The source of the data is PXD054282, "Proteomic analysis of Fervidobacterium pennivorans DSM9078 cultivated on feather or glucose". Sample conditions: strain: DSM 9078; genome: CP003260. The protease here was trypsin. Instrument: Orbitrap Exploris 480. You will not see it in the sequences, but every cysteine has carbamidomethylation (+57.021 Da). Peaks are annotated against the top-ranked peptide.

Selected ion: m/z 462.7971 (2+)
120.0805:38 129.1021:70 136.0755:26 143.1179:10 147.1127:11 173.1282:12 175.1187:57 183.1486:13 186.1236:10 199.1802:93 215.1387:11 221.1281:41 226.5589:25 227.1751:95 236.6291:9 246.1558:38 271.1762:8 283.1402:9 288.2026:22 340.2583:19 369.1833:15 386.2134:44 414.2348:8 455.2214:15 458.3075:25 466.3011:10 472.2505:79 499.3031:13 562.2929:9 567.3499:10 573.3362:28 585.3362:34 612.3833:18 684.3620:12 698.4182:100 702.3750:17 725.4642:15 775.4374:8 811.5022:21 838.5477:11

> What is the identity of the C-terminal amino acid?
R (arginine).

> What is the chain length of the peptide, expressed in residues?
Peptide length = 8 residues.

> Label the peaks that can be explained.
mz,ion
175.1187,y1
199.1802,a2
227.1751,b2
236.6291,y4^2
246.1558,y2
340.2583,b3
455.2214,y4-NH3
472.2505,y4
585.3362,y5
698.4182,y6
811.5022,y7

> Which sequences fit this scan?
ILLIPEAR, very high